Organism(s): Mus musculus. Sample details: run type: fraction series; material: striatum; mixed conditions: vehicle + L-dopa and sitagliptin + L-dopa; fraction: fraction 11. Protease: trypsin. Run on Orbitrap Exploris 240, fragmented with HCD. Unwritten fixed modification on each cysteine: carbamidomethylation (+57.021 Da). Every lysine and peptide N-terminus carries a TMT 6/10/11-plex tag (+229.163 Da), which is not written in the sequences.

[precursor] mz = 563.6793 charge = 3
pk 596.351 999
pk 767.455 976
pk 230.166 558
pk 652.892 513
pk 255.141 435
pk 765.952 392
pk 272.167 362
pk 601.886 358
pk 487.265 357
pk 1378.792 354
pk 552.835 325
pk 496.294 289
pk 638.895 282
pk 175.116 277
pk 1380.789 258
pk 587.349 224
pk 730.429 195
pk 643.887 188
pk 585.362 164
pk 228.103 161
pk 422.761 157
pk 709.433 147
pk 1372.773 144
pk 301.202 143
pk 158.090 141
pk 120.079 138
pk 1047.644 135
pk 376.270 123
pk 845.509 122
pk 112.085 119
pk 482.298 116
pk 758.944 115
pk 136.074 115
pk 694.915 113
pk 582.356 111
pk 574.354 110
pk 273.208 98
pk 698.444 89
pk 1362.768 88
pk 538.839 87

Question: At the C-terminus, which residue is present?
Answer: R, that is, arginine.

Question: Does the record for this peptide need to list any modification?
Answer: No, nothing to report.

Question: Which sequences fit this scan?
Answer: AADKFLSLIPR
Confidence: 99%

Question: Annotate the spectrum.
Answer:
m/z 112.085: Imm-R-NH3
m/z 120.079: Imm-F
m/z 158.090: y1-NH3
m/z 175.116: y1
m/z 230.166: tag ion
m/z 255.141: y2-NH3
m/z 272.167: y2
m/z 273.208: a1
m/z 301.202: b1
m/z 422.761: b4^2+
m/z 487.265: b3
m/z 496.294: b5^2+
m/z 552.835: b6^2+
m/z 585.362: y5
m/z 587.349: b7-H2O^2+
m/z 596.351: b7^2+
m/z 601.886: y8^2+
m/z 643.887: b8-H2O^2+
m/z 652.892: b8^2+
m/z 694.915: y10^2+
m/z 698.444: y6
m/z 709.433: b9^2+
m/z 845.509: y7

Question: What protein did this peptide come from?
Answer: FHF complex subunit HOOK-interacting protein 1B (Fhip1b, Q3U2I3), residues 449 to 459.

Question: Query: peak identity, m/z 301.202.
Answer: m/z 301.202 corresponds to b1, i.e. the first residue (A), charge 1+.

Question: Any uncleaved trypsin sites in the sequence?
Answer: 1, on the C-terminal side of K4.